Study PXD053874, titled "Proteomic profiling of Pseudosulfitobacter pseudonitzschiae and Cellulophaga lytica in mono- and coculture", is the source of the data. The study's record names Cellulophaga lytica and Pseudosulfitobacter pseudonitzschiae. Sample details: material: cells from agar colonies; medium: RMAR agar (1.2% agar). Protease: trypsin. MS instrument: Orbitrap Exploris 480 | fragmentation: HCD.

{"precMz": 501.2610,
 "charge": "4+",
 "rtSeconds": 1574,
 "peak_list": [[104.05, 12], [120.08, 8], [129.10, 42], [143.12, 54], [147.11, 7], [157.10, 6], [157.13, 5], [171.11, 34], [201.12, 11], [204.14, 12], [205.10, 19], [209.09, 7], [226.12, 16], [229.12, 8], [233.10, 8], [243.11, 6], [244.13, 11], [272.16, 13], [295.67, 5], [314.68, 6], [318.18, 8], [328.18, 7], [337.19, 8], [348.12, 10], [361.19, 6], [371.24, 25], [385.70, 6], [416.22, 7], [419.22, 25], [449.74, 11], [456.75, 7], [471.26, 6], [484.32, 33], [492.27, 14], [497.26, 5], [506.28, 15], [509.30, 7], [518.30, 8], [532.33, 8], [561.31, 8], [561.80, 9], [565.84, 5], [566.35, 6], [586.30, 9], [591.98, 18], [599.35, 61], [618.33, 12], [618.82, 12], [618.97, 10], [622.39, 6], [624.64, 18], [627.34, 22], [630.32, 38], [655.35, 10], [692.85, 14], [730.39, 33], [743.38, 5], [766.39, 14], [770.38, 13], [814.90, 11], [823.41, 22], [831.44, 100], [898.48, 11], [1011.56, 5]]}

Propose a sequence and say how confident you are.
1. IDKNFMNQIKDHVTNGK (prob. 0.99)

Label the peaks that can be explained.
147.11 = y(1), 204.14 = y(2), 318.18 = y(3), 419.22 = y(4), 518.30 = y(5), 655.35 = y(6), 328.18 = y(6)(2+), 770.38 = y(7), 385.70 = y(7)(2+), 898.48 = y(8), 449.74 = y(8)(2+), 1011.56 = y(9), 506.28 = y(9)(2+), 627.34 = y(11)(2+), 692.85 = y(12)(2+), 766.39 = y(13)(2+), 823.41 = y(14)(2+), 591.98 = y(15)(3+), 630.32 = y(16)(3+), 229.12 = b(2), 471.26 = b(4), 618.33 = b(5), 129.10 = y(1)-18, 561.31 = y(10)-18(2+), 561.80 = y(10)-17(2+), 618.82 = y(11)-17(2+), 814.90 = y(14)-17(2+), 201.12 = a(2), 104.05 = imm M, 120.08 = imm F

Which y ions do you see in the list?
y1, y2, y3, y4, y5, y6, y7, y8, y9, y11, y12, y13, y14, y15 and y16.

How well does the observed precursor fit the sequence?
Theory gives m/z 501.2598; the error is then +2.3 ppm.